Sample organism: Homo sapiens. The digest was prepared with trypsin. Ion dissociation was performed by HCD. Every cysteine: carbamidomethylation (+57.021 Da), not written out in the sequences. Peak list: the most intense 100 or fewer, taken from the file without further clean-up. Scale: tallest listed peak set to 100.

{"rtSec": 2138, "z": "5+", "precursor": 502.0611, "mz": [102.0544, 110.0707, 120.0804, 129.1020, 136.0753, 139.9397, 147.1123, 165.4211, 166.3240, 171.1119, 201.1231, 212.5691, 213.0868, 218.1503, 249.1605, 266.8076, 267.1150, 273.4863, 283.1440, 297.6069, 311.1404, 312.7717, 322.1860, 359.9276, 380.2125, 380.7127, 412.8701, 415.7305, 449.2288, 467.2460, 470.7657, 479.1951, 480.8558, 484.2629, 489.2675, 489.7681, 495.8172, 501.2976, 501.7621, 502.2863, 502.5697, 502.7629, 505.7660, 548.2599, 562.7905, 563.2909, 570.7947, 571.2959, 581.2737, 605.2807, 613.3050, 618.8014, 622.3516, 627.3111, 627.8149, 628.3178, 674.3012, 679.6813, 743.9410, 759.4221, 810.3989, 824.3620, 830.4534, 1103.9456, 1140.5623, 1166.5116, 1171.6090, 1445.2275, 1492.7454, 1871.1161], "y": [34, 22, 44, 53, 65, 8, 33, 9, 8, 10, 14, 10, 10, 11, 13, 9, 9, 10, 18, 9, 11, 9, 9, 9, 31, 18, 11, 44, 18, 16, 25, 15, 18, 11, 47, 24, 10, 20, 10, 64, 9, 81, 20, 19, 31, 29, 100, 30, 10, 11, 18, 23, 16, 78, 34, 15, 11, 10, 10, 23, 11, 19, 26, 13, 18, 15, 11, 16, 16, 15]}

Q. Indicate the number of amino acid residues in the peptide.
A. 22 residues.

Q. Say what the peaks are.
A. 570.7947 is y(10) 2+, 627.3111 is b(11) 2+, 136.0753 is imm. Y, 129.1020 is y(1)-H2O, 489.2675 is y(9) 2+, 415.7305 is y(8) 2+, 120.0804 is imm. F, 627.8149 is b(11) 2+ 13C, 102.0544 is imm. E, 147.1123 is y(1), 380.2125 is y(7) 2+, 562.7905 is b(10) 2+, 571.2959 is y(10) 2+ 13C, 563.2909 is b(10) 2+ 13C, 830.4534 is y(8), 489.7681 is y(9) 2+ 13C, 759.4221 is y(7), 618.8014 is b(11)-NH3 2+, 110.0707 is imm. H, 505.7660 is b(9) 2+, 283.1440 is internal YF-CO, 380.7127 is y(7) 2+ 13C, 622.3516 is y(6), 628.3178 is b(11) 2+ 13C2, 201.1231 is b(2), 218.1503 is y(2), 311.1404 is internal YF, 213.0868 is internal DP, 171.1119 is internal GL

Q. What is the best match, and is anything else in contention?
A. ISTKPRDPDNELYFAHGLFSAK
Conf.: 99%

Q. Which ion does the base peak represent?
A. The ion y(10) 2+ gives the peak at m/z 570.7947; it corresponds to the last 10 residues (YFAHGLFSAK), charge 2+.

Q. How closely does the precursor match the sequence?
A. The theoretical m/z is 502.0603, which gives an error of +1.6 ppm.

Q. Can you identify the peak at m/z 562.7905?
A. The ion observed at m/z 562.7905 is b(10) 2+. It represents the first 10 residues (ISTKPRDPDN), charge 2+.